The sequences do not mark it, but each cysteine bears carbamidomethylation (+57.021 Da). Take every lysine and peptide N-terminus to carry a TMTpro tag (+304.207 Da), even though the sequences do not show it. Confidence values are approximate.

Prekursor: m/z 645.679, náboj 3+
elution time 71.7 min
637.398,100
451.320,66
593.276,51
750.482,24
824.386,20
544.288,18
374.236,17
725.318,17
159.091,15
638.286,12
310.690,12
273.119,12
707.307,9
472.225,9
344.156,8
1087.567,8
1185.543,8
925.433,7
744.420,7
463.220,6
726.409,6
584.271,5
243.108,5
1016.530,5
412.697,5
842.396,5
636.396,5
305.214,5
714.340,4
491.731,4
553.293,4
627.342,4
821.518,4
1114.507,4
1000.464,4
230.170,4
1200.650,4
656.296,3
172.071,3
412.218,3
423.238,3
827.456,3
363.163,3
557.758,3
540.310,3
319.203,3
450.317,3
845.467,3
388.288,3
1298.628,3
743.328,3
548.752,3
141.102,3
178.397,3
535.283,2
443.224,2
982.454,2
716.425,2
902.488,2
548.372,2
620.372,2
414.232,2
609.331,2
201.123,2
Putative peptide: S[+79.9663]PSSVTGNALWK (secure, 99%)
Monoisotopic mass: 1934.0160 Da | Intensity explained: 66% | Species: Homo sapiens
Marked peaks: 637.398 -> y2, 451.320 -> y1, 750.482 -> y3, 824.386 -> b5-H2O, 725.318 -> b4-H2O, 159.091 -> imm W, 638.286 -> b3-H2O, 310.690 -> y2-NH3++, 273.119 -> internal TGN, 344.156 -> internal TGNA, 1087.567 -> b9-H3PO4, 1185.543 -> b9, 925.433 -> b6-H2O, 744.420 -> b5-H3PO4, 243.108 -> internal GNA, 1016.530 -> b8-H3PO4, 842.396 -> b5, 305.214 -> whole tag, 821.518 -> y4, 1114.507 -> b8, 1000.464 -> b7, 1200.650 -> b10-H3PO4, 656.296 -> b3, 172.071 -> internal GN, 319.203 -> y2++, 845.467 -> b6-H3PO4, 1298.628 -> b10, 743.328 -> b4, 982.454 -> b7-H2O, 902.488 -> b7-H3PO4, 620.372 -> y2-NH3, 201.123 -> internal VT

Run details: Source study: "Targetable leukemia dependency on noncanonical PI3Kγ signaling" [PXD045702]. The sample was prepared from Homo sapiens. For digestion, trypsin was used. Run on Orbitrap Fusion Lumos, fragmented with HCD.